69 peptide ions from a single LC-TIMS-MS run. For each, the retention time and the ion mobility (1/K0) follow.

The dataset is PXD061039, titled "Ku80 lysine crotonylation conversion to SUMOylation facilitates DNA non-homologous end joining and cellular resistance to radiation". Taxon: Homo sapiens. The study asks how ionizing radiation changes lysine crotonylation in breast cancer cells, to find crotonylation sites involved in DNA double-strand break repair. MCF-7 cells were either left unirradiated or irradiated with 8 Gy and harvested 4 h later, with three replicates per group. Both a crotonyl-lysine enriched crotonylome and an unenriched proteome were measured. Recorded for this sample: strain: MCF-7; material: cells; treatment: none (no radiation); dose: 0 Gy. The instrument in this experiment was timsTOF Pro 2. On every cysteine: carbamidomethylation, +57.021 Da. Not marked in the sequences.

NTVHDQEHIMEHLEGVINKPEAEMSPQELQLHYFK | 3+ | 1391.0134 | 58.6 min | 1.208
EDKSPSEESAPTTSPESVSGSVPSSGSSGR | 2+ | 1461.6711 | 17.6 min | 1.318
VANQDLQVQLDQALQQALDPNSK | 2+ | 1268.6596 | 79.0 min | 1.297
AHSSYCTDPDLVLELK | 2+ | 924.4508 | 42.7 min | 1.126
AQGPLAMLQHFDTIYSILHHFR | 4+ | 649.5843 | 80.9 min | 0.879
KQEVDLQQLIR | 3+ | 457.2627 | 34.1 min | 0.777
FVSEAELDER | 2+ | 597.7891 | 20.1 min | 0.917
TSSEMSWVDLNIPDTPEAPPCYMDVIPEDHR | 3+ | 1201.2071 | 78.5 min | 1.102
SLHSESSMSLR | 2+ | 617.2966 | 7.6 min | 0.939
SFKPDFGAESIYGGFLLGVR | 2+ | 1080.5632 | 76.7 min | 1.256
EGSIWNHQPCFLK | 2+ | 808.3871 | 37.3 min | 1.061
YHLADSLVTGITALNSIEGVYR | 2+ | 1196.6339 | 78.6 min | 1.302
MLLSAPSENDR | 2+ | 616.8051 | 21.8 min | 0.929
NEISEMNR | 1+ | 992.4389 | 6.8 min | 1.126
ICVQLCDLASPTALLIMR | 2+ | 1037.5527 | 82.3 min | 1.206
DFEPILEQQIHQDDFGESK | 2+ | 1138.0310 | 53.9 min | 1.288
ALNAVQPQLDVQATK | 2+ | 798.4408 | 32.2 min | 1.058
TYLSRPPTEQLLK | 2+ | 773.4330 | 29.3 min | 1.067
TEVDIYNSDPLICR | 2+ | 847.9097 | 49.5 min | 1.087
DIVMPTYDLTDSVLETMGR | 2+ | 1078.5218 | 82.4 min | 1.218
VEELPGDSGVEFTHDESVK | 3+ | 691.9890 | 32.0 min | 0.970
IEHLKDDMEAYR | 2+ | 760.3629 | 12.2 min | 1.041
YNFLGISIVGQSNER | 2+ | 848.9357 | 64.7 min | 1.098
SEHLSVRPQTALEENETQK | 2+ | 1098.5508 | 14.2 min | 1.212
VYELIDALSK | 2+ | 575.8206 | 51.0 min | 0.910
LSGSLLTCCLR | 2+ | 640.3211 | 37.3 min | 0.957
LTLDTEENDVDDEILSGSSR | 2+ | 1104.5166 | 52.8 min | 1.220
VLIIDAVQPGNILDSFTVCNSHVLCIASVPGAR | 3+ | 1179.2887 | 84.1 min | 1.183
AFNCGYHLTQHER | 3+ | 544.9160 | 7.6 min | 0.847
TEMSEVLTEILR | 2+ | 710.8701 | 76.6 min | 0.992
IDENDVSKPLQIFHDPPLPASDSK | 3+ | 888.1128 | 54.8 min | 1.052
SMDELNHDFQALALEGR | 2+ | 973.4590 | 55.7 min | 1.158
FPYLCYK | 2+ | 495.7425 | 35.6 min | 0.850
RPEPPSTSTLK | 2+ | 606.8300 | 6.8 min | 0.954
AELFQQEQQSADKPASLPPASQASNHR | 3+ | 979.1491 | 23.4 min | 1.043
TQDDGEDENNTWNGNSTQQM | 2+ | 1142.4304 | 24.5 min | 1.193
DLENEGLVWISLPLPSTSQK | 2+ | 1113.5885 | 83.4 min | 1.249
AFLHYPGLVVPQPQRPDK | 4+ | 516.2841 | 41.5 min | 0.830
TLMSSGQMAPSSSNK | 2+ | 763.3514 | 12.5 min | 1.002
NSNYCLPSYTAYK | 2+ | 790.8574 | 31.9 min | 1.033
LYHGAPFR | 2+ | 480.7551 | 9.4 min | 0.866
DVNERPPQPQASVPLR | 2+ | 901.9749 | 23.7 min | 1.137
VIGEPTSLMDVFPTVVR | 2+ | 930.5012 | 78.7 min | 1.133
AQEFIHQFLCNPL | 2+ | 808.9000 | 67.3 min | 1.065
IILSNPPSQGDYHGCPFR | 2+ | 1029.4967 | 32.4 min | 1.200
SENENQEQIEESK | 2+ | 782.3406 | 5.8 min | 0.999
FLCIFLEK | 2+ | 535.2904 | 57.9 min | 0.878
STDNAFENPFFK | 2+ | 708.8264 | 52.2 min | 0.982
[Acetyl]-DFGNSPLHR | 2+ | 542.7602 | 12.3 min | 0.887
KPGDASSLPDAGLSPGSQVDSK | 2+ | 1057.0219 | 24.8 min | 1.190
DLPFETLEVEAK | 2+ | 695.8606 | 60.4 min | 0.996
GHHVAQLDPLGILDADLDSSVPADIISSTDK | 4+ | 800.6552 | 80.8 min | 0.884
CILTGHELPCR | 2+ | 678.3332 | 19.0 min | 1.000
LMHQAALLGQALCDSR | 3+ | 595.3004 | 37.0 min | 0.837
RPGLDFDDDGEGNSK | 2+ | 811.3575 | 14.2 min | 1.026
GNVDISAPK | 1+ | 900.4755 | 9.3 min | 1.135
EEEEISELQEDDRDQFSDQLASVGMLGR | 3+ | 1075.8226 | 64.8 min | 1.062
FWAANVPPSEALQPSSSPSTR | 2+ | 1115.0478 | 46.7 min | 1.215
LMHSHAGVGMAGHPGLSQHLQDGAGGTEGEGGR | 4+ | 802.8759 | 13.4 min | 1.004
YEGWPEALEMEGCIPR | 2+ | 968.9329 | 64.4 min | 1.147
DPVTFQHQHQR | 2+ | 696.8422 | 2.1 min | 0.985
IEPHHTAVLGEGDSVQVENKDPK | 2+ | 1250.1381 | 12.0 min | 1.266
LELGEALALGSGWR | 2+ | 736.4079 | 68.9 min | 1.013
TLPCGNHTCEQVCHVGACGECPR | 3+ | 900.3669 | 11.5 min | 1.049
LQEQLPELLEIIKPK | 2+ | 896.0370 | 72.2 min | 1.199
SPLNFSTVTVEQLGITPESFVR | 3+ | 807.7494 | 80.5 min | 1.055
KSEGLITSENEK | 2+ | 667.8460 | 5.7 min | 0.956
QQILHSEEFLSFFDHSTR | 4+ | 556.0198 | 59.4 min | 0.886
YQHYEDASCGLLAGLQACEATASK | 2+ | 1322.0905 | 47.4 min | 1.340